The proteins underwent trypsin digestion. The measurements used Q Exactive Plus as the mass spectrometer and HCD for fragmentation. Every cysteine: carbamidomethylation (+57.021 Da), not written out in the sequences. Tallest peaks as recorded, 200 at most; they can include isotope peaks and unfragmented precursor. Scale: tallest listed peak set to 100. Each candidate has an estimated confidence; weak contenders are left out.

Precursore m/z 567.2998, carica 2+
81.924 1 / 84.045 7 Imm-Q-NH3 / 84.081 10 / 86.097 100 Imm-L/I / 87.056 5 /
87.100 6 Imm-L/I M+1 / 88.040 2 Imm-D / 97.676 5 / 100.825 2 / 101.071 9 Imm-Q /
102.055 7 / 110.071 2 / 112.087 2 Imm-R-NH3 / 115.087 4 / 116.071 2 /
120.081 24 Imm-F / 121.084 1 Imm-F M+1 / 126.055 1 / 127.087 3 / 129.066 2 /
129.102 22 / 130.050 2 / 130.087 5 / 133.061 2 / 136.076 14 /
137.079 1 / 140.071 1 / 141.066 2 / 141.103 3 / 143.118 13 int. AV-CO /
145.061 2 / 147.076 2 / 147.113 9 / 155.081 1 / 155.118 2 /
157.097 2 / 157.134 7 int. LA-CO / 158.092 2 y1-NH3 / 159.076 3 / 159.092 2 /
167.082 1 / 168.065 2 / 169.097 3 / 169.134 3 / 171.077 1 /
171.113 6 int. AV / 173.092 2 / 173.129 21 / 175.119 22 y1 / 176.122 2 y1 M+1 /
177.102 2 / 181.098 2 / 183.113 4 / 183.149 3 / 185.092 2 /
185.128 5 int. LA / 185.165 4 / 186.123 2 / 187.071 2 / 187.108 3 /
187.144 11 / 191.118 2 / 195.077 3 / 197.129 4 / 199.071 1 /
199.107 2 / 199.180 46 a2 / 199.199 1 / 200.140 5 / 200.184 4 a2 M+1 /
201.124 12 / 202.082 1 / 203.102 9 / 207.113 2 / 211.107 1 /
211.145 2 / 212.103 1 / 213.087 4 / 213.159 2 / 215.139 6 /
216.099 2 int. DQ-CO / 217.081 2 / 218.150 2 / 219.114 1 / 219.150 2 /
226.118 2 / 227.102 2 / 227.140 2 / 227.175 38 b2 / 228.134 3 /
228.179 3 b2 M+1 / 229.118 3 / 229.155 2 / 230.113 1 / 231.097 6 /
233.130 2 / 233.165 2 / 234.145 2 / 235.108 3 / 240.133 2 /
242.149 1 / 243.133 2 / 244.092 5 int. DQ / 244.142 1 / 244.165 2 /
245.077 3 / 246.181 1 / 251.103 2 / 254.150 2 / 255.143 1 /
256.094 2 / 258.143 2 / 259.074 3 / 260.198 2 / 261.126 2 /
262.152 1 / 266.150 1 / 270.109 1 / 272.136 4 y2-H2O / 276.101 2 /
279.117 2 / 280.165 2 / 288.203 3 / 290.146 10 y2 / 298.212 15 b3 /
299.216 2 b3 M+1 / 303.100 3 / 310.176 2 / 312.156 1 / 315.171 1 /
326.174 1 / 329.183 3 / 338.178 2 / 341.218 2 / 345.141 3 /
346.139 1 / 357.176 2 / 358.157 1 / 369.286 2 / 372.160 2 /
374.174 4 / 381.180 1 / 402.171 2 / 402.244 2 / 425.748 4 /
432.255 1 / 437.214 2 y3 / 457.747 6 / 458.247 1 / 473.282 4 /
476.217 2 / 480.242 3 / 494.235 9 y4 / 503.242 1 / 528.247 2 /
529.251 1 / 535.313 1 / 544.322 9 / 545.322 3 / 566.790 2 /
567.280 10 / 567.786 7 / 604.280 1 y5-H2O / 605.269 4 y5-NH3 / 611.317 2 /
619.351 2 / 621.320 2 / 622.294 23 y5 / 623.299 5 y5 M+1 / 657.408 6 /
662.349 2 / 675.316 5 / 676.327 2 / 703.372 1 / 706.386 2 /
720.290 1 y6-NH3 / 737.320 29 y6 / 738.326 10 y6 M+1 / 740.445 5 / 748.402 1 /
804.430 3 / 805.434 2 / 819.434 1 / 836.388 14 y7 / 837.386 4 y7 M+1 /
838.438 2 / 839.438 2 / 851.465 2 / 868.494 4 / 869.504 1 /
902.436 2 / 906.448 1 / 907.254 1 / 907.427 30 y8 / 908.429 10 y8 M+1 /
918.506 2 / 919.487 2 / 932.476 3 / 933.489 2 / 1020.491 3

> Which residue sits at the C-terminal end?
Arginine [R].

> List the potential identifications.
LLAVDQGFDR
Est. probability: 0.99
Lower-ranked matches: none in contention

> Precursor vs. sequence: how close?
Theoretical m/z 567.3011; mass error -2.3 ppm.